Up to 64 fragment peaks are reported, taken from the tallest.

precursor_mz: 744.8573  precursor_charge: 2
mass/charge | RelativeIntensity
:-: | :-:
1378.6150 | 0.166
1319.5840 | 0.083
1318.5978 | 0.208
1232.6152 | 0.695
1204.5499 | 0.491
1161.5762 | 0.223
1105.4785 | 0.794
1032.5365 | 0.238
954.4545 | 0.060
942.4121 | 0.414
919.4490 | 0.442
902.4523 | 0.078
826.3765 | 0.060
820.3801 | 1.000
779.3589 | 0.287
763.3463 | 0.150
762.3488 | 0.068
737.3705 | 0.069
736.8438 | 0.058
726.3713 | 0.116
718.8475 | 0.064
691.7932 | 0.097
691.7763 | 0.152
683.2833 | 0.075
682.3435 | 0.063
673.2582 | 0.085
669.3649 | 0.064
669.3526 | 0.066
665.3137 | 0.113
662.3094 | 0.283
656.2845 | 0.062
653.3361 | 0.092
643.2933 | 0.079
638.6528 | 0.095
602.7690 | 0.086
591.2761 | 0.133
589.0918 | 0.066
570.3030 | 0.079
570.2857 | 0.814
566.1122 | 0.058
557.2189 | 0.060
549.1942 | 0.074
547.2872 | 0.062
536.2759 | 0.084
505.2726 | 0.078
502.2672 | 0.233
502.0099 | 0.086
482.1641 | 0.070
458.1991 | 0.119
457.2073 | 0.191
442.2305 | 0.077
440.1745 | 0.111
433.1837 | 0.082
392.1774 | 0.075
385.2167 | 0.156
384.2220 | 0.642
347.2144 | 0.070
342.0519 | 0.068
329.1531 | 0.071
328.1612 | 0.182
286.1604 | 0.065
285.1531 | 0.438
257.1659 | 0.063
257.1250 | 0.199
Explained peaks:
* 536.28 = y5
* 665.31 = y6
* 779.36 = y7
* 942.41 = y8
* 1105.48 = y9
* 1204.55 = y10
* 602.77 = y10^2
* 1318.60 = y11
* 285.15 = b2
* 384.22 = b3
* 547.29 = b4
* 257.17 = a2
Match: [Carbamidomethyl]-INVYYNESSSQK, probability 85%
PTMs: carbamidomethylation on the N-terminus
Chemical formula: C64H97N17O24
Theoretical neutral mass: 1487.6892 Da
Bond coverage: 7 of 11
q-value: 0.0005
Neutral mass: 1487.700 Da
Stretches of unproven order: S8-K12

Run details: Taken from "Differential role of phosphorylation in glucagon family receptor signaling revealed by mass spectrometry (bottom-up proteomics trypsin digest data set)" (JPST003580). The biological source of the sample is Homo sapiens. Sample details: strain: FreeStyle 293-F; material: cells; treatment: vehicle (DMSO); time: 10 min. The protease here was trypsin.